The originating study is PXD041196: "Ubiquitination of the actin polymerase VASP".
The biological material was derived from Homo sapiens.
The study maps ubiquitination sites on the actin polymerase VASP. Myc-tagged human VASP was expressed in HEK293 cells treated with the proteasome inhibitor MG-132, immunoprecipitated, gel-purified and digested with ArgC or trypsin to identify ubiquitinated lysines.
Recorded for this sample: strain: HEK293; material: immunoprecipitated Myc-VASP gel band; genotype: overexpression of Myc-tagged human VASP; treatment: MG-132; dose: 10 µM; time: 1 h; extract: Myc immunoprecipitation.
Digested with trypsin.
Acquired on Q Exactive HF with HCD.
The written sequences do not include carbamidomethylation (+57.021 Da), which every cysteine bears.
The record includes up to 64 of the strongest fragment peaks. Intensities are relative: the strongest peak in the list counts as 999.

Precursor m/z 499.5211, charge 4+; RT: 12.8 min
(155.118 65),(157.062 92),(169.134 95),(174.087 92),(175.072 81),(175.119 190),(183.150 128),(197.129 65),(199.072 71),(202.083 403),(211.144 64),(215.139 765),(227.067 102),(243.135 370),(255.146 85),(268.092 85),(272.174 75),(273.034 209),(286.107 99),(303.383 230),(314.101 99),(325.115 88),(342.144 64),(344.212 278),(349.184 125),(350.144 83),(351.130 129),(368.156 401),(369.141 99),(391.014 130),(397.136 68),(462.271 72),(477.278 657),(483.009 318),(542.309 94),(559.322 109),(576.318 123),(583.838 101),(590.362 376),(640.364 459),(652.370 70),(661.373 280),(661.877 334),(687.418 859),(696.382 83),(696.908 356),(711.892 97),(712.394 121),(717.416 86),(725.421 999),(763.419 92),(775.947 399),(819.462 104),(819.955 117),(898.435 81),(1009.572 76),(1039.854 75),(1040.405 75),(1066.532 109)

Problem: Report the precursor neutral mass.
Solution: Computed: 1994.055 Da. Method: (m/z − 1.00728) × 4.

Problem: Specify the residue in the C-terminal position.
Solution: K, that is, lysine.

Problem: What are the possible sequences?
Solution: IEDSTGLNRPGPAPLSSRK
Probability: 99%
Alternatives: none in contention

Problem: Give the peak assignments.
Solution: 157.06 = internal SS-H2O, 175.07 = internal SS, 183.15 = internal PL-CO, 211.14 = internal PL, 215.14 = a_2, 243.14 = b_2, 344.21 = y_6^2, 477.28 = y_4, 590.36 = y_5, 640.36 = y_12^2, 687.42 = y_6, 696.91 = y_13^2, 725.42 = y_14^2, 775.95 = y_15^2, 819.46 = y_16^2, 1009.57 = y_10, 1066.53 = b_10-NH3

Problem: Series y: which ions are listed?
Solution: y4, y5, y6, y10, y12, y13, y14, y15 and y16.